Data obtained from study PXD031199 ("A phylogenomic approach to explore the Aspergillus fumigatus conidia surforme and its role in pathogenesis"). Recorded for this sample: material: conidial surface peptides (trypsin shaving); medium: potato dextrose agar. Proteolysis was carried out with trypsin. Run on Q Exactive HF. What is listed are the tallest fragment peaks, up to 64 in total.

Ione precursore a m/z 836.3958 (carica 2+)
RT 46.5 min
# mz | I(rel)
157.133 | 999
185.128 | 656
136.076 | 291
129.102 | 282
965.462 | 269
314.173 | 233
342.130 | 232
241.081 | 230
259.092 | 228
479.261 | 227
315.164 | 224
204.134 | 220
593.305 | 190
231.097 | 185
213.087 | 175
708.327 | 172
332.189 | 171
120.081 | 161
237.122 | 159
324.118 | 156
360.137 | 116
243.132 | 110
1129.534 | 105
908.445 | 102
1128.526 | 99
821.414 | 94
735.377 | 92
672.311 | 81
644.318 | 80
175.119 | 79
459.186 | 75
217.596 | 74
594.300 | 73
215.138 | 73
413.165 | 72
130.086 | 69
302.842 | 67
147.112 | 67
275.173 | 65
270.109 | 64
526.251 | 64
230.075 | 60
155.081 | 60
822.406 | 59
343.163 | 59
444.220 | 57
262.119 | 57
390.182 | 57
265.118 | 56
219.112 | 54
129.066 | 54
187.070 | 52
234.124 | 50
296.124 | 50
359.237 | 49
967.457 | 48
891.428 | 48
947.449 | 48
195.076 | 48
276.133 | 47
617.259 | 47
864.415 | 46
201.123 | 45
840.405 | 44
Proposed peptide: AIEETYGSLDNFQGK, very strong
PTMs: none
Chemical formula: C73H110N18O27
Monoisotopic mass: 1670.7788 Da
Error: -1.0 ppm
Cleavages seen: 12 of 14
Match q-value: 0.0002
Measured neutral mass: 1670.777 Da
Residues the ladder does not order: A1-I2, E4-T5
Annotation: 120.081 -> imm. F, 129.102 -> y1-H2O, 130.086 -> y1-NH3, 136.076 -> imm. Y, 147.112 -> y1, 157.133 -> a2, 185.128 -> b2, 201.123 -> internal-SL, 204.134 -> y2, 213.087 -> internal-ET-H2O, 215.138 -> internal-IE-CO, 230.075 -> internal-DN, 231.097 -> internal-ET, 234.124 -> internal-NF-CO, 237.122 -> internal-TY-CO, 241.081 -> internal-EE-H2O, 243.132 -> internal-IE, 259.092 -> internal-EE, 262.119 -> internal-NF, 265.118 -> internal-TY, 276.133 -> internal-FQ, 314.173 -> b3, 315.164 -> y3-NH3, 332.189 -> y3, 342.130 -> internal-EET-H2O, 343.163 -> internal-LDN, 360.137 -> internal-EET, 479.261 -> y4, 526.251 -> b5-H2O, 593.305 -> y5, 708.327 -> y6, 821.414 -> y7, 891.428 -> y8-NH3, 908.445 -> y8, 947.449 -> y9-H2O, 965.462 -> y9, 1128.526 -> y10, 1129.534 -> y10 13C
Another precursor seems to contribute: SERPMAPAGPDADDDDEGGFDLAR, 3+, precursor 835.36. Ions: 175.119 -> y1, 359.237 -> y3, 672.311 -> b6, 735.377 -> y7, 840.405 -> b8, 864.415 -> y8